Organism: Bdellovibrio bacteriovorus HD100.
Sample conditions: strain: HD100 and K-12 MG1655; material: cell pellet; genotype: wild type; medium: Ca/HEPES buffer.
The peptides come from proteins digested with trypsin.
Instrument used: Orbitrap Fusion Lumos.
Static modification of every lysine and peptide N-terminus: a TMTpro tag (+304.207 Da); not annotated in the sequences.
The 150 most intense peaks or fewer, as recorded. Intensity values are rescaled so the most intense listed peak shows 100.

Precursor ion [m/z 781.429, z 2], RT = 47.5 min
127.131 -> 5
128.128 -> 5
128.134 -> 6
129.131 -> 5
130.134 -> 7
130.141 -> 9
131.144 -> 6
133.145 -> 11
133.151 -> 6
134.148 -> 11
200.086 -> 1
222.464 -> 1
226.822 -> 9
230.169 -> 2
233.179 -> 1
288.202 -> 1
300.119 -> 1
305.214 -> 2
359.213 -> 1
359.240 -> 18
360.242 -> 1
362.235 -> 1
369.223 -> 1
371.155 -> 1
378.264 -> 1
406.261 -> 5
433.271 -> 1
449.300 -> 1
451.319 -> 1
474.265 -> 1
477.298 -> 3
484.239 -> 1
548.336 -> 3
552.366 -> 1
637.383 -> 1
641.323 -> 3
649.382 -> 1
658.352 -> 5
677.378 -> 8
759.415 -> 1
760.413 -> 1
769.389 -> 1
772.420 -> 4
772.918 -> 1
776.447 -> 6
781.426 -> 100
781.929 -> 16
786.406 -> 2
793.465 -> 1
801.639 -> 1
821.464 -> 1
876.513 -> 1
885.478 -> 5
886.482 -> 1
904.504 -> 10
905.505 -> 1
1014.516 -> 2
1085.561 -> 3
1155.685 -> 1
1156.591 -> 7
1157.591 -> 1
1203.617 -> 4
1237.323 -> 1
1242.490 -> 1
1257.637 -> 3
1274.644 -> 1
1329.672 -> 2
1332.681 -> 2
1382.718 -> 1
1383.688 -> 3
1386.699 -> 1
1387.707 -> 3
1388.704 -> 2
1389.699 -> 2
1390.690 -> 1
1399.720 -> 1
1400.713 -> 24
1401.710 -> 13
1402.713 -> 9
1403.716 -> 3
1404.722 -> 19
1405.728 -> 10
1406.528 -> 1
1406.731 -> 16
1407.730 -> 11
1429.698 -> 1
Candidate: TAAEVQPSDALR
Certainty: firm, 99%
Calculated mass: 1560.8432 Da
Bonds covered: 9 of 11
Protein's organism: Bdellovibrio bacteriovorus
Ion assignments: reporter at 127.131, reporter at 128.128, reporter at 128.134, reporter at 129.131, reporter at 130.134, reporter at 130.141, reporter at 131.144, reporter at 133.145, reporter at 133.151, reporter at 134.148, y2 at 288.202, internal PSD at 300.119, cleaved tag at 305.214, y3 at 359.240, y3 isotope at 360.242, internal PSDA at 371.155, a1 at 378.264, b1 at 406.261, a2 at 449.300, y4 at 474.265, b2 at 477.298, internal PSDAL at 484.239, b3 at 548.336, y6-NH3 at 641.323, a4 at 649.382, y6 at 658.352, b4 at 677.378, y7-NH3 at 769.389, precursor-H2O++ at 772.420, precursor-H2O++ isotope at 772.918, b5 at 776.447, precursor++ at 781.426, precursor++ isotope at 781.929, y7 at 786.406, a6 at 876.513, y8 at 885.478, y8 isotope at 886.482, b6 at 904.504, b6 isotope at 905.505, y9 at 1014.516, y10 at 1085.561, y11 at 1156.591, y11 isotope at 1157.591, b9 at 1203.617, b10-NH3 at 1257.637, b10 at 1274.644